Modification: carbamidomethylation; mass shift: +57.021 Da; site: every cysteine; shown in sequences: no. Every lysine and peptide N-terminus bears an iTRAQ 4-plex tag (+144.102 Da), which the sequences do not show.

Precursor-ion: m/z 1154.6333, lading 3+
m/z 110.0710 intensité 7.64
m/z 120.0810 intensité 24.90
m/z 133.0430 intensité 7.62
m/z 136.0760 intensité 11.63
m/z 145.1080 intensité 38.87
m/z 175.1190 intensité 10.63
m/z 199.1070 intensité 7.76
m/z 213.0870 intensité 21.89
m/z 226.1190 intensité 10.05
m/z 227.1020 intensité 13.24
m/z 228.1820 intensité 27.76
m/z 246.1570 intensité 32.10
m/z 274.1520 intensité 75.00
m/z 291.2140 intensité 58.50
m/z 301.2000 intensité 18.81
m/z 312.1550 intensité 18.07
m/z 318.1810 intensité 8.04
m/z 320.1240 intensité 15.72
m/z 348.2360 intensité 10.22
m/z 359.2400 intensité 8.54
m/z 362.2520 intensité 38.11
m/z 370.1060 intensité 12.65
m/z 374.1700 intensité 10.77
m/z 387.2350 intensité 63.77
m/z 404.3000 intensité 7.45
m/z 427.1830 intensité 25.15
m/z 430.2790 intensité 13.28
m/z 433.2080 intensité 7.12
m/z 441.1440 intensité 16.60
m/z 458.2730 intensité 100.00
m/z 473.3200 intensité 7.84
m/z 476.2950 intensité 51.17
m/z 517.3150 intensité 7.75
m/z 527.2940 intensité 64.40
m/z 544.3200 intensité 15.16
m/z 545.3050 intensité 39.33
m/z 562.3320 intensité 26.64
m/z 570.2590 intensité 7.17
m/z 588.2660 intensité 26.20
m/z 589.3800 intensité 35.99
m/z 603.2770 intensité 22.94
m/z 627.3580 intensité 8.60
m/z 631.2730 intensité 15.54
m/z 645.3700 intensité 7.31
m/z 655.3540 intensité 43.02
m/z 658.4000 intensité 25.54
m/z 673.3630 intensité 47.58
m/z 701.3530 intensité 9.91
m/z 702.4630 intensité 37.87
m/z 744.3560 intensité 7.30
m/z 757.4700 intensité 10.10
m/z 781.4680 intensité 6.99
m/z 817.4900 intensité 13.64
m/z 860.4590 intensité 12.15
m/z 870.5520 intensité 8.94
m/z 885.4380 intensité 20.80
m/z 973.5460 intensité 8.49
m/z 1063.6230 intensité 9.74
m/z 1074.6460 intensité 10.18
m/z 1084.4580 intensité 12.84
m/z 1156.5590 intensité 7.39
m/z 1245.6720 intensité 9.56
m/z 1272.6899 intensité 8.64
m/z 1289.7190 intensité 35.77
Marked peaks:
291.2140	y1
362.2520	y2
476.2950	y3
589.3800	y4
702.4630	y5
817.4900	y6
1063.6230	y8
1289.7190	y10
645.3700	y10 2+
781.4680	y11 2+
274.1520	b1
387.2350	b2
458.2730	b3
545.3050	b4
673.3630	b5
885.4380	b7
1156.5590	b10
1272.6899	y10-NH3
527.2940	b4-H2O
655.3540	b5-H2O
246.1570	a1
359.2400	a2
430.2790	a3
199.1070	int(PE-CO)
213.0870	int(PD)
226.1190	int(QP)
227.1020	int(PE)
312.1550	int(PDV)
318.1810	int(GFL)
320.1240	int(DGF)
374.1700	int(PEF)
427.1830	int(PDVD)
433.2080	int(DGFL)
473.3200	int(SLK)
588.2660	int(PEFVD)
631.2730	int(PDVDGF)
701.3530	int(PEFVDI)
120.0810	immonium F
145.1080	intact tag
Putative peptide: ELASQPDVDGFLVGGASLKPEFVDIINAK
Match probability: 0.99
Mods: only the fixed ones | Monoisotopic mass: 3460.8819 Da | Precursor mass error: -1.1 ppm | Bond coverage: 16 of 28 | Source protein: Triosephosphate isomerase (Tpi1, P17751) | Organism: Mus musculus | Observed mass: 3460.878 Da

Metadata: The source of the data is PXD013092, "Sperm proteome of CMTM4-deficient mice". The biological material was derived from Mus musculus. Experimental condition: material: sperm; itraq mix: Cmtm4 knockout and wild type. Peptides were generated by digestion with trypsin. The instrument used was Q Exactive.